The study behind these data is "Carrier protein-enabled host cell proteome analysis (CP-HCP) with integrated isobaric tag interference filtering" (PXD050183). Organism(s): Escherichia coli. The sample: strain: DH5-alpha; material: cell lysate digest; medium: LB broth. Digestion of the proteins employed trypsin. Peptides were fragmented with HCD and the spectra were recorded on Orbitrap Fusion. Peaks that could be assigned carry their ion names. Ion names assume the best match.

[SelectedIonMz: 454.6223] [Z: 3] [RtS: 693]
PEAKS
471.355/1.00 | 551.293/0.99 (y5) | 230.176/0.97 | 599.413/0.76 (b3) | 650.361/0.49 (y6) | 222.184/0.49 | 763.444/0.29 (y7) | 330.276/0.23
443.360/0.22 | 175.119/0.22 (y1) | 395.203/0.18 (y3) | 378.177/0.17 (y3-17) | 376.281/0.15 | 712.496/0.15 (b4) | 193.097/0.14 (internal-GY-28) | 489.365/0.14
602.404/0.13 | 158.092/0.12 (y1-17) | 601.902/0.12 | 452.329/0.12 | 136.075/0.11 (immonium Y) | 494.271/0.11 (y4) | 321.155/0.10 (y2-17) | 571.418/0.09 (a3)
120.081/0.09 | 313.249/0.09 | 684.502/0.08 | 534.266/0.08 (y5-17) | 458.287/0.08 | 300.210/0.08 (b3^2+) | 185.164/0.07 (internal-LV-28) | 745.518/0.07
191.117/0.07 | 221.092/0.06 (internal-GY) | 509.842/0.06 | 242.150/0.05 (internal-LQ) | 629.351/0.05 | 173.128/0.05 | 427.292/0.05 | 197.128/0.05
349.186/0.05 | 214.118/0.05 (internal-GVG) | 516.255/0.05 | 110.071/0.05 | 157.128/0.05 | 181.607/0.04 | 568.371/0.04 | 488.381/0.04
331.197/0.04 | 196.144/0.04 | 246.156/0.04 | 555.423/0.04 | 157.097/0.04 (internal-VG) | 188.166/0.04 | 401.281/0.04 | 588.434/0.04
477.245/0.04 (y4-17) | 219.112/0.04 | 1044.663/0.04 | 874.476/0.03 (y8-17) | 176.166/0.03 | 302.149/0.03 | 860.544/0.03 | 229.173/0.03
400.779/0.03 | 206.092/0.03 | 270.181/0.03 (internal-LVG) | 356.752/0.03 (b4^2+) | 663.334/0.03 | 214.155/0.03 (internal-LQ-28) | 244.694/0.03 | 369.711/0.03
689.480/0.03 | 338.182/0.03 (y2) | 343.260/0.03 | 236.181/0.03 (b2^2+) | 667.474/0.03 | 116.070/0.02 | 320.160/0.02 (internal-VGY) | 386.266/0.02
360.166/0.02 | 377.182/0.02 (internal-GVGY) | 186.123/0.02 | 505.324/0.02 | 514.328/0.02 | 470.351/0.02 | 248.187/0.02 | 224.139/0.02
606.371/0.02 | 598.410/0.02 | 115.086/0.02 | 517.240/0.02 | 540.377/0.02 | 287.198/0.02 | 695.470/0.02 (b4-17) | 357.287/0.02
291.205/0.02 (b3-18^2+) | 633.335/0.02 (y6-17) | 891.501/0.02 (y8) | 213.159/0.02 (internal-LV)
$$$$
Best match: K[+229.1629]LQLVGVGYR
How sure: 95%
Close rivals: none
Molecular formula: C60[13C]4H109N16[15N]O15
Monoisotopic mass: 1360.8394 Da
Error: +4.2 ppm
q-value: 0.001
Protein: Large ribosomal subunit protein uL6 (rplF, P0AG57)
Measured neutral mass: 1360.845 Da
Order taken from the database: K1-L2